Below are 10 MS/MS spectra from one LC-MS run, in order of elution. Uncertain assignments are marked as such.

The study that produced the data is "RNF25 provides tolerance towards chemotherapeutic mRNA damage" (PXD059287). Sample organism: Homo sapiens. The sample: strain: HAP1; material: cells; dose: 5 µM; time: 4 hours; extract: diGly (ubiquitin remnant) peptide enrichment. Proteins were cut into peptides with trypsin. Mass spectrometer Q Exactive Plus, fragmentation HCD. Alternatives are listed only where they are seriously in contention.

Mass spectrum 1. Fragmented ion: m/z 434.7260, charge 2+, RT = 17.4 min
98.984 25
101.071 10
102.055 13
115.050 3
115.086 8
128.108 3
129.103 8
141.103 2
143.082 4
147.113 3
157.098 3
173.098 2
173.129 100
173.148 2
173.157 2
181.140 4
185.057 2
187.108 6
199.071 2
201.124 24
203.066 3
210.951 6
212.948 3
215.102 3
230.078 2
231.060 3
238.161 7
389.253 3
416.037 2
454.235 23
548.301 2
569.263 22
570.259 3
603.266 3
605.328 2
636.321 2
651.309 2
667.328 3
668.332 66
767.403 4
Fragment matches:
mz,ion
102.06,immonium E
173.13,a2
181.14,y1
185.06,internal-DS-H2O
187.11,internal-VD-CO
201.12,b2
203.07,internal-DS
215.10,internal-VD
238.16,y2
454.24,y4
569.26,y5
651.31,y6-NH3
668.33,y6
767.40,y7
Proposed sequence: TVVDSEGR(+6) - very strong, 99%

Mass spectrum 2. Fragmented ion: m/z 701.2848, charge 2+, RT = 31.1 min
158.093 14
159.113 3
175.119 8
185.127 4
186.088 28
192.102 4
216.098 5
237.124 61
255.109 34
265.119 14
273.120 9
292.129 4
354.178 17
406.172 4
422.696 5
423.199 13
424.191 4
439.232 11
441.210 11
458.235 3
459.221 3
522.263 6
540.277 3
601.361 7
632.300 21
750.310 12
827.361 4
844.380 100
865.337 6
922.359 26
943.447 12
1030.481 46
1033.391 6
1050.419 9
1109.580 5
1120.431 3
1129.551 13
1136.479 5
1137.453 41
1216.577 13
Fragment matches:
mz,ion
185.13,y1
237.12,a2
255.11,internal-SQG-H2O
265.12,b2
273.12,internal-SQG
750.31,y5
865.34,y6
922.36,y7
1033.39,y8-NH3
1050.42,y8
1120.43,y9-NH3
1137.45,y9
Proposed sequence: TYSQGDC[+125.0477]SYSR[+10.0083] - strong, 90%

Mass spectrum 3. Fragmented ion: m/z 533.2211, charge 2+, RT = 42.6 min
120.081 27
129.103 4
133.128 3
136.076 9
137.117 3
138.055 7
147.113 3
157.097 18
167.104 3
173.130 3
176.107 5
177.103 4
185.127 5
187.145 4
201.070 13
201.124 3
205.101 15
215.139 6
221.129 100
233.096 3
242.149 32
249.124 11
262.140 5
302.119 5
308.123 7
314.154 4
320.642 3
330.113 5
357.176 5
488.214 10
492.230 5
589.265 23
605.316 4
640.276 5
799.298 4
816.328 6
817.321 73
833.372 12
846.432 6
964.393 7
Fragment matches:
mz,ion
120.08,immonium F
185.13,y1
205.10,internal-TM-CO
221.13,a2
233.10,internal-TM
242.15,y2
249.12,b2
302.12,internal-C[+125.0477]T-CO
330.11,internal-C[+125.0477]T
357.18,y3
488.21,y4
589.27,y5
817.32,y6
964.39,y7
Proposed sequence: TFC[+125.0477]TMDGR[+10.0083] - strong, 90%

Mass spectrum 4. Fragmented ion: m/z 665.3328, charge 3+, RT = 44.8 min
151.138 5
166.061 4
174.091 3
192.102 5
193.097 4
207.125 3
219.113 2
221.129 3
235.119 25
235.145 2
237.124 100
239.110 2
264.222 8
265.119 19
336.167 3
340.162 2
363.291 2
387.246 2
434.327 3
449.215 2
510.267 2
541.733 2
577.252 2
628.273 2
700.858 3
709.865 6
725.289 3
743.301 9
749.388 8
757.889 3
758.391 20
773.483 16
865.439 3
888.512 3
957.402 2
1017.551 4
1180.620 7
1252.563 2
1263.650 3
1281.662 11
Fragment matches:
mz,ion
151.14,y1
207.13,internal-PH-CO
235.12,internal-PH
237.12,a2
264.22,y2
265.12,b2
336.17,internal-PHT
340.16,internal-PNQ
363.29,y3
387.25,y7^2
434.33,y4
449.22,internal-VDPH
510.27,internal-PNQAV
628.27,internal-PHTYE
700.86,y12-H2O^2
709.87,y12^2
743.30,internal-PHTYED
749.39,y13-H2O^2
758.39,y13^2
773.48,y7
865.44,y15^2
888.51,y8
1017.55,y9
1180.62,y10
1263.65,y11-H2O
1281.66,y11
Proposed sequence: TYVDPHTYEDPNQAVLK(+4) - very strong, 99%

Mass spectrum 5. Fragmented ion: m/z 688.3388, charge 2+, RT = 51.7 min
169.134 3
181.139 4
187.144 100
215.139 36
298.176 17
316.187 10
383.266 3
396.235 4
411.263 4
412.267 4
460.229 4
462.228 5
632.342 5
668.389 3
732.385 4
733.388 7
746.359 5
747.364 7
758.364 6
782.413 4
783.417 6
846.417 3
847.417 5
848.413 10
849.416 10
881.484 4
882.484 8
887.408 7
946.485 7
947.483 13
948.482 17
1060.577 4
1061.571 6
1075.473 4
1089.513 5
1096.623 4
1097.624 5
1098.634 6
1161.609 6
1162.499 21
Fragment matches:
mz,ion
181.14,y1
746.36,y6
Proposed sequence: SSLDNIEMAYAR(+6) - very weak, 25%

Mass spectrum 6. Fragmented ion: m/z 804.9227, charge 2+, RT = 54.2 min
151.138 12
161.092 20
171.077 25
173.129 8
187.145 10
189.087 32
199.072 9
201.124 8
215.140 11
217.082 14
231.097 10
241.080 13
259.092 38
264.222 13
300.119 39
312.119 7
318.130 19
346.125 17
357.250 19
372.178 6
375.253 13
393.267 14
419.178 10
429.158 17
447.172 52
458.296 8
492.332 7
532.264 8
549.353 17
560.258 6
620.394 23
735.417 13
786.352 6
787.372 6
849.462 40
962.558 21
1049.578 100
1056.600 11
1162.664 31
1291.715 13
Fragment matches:
mz,ion
151.14,y1
161.09,a2
171.08,b2-H2O
173.13,internal-IS-CO
189.09,b2
199.07,internal-SE-H2O
201.12,internal-IS
217.08,internal-SE
231.10,internal-EE-CO
259.09,internal-EE
264.22,y2
300.12,b3-H2O
318.13,b3
346.13,internal-SEE
372.18,internal-EEI
375.25,y3-H2O
393.27,y3
419.18,a4
429.16,b4-H2O
447.17,b4
492.33,y4
532.26,a5
549.35,y5
560.26,b5
620.39,y6
735.42,y7
849.46,y8
962.56,y9
1049.58,y10
1162.66,y11
1291.72,y12
Proposed sequence: TSEEISLNDAGVELK(+4) - very strong, 99%

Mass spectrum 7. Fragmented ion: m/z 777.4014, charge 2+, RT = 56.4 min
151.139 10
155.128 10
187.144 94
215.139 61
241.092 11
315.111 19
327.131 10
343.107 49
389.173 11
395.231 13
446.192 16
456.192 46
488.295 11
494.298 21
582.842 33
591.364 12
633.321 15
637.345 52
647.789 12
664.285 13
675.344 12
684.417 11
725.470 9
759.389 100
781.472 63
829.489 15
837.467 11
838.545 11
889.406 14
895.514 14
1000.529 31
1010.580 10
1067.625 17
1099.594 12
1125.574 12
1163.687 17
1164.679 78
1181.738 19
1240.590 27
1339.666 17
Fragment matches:
mz,ion
155.13,y1
187.14,a2
215.14,b2
327.13,internal-DNP
488.30,y4
684.42,y6
781.47,y7
895.51,y8
1125.57,y10
1240.59,y11
1339.67,y12
Proposed sequence: TLVDDDNPPVSFVK(+8) - very strong, 99%

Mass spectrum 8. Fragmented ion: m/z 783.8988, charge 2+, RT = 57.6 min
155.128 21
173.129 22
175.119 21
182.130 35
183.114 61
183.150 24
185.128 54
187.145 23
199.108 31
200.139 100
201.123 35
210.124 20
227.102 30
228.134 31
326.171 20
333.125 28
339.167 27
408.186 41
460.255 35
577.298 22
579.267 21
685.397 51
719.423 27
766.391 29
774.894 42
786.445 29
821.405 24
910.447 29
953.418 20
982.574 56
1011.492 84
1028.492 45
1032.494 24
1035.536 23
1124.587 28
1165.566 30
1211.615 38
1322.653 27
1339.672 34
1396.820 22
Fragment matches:
mz,ion
155.13,y1
200.14,a2
210.12,b2-H2O
228.13,b2
339.17,b3-NH3
774.89,p-H2O^2
910.45,y7
1011.49,y8
1124.59,y9
1211.62,y10
1322.65,y11-NH3
1339.67,y11
Proposed sequence: QVQSLTC[+125.0477]EVDALK[+8.0142] - strong, 90%

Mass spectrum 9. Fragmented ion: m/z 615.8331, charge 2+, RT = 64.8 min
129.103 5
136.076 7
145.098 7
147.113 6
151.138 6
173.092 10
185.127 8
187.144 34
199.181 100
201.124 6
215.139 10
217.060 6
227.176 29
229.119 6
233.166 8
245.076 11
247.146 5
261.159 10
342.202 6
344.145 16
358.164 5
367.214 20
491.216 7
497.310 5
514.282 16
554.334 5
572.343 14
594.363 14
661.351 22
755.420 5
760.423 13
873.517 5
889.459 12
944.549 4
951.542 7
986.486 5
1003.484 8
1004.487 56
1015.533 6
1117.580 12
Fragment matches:
mz,ion
151.14,y1
199.18,a2
201.12,internal-LD-CO
227.18,b2
229.12,internal-LD
245.08,internal-DE
247.15,internal-VF
342.20,b3
344.15,internal-DEV
358.16,internal-LDE
367.21,y3
491.22,internal-DEVF
514.28,y4
661.35,y5
760.42,y6
889.46,y7
986.49,y8-H2O
1004.49,y8
1117.58,y9
Proposed sequence: LLDEVFFSEK(+4) - very strong, 99%

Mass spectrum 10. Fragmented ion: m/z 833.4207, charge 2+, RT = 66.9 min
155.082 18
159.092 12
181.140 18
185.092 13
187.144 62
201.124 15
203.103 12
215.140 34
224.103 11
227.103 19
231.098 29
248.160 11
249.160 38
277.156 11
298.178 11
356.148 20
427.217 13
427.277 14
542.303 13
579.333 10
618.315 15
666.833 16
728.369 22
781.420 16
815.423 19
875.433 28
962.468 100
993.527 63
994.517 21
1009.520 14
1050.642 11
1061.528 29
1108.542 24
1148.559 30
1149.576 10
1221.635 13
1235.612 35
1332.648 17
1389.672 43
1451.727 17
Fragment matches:
mz,ion
155.08,internal-GP
181.14,y1
185.09,internal-PS
249.16,a2
277.16,b2
427.28,y3
542.30,y4
618.32,y11^2
666.83,y12^2
728.37,y6
875.43,y7
962.47,y8
1061.53,y9
1148.56,y10
1235.61,y11
1332.65,y12
1389.67,y13
Proposed sequence: LYGPSSVSFADDFVR(+6) - very strong, 99%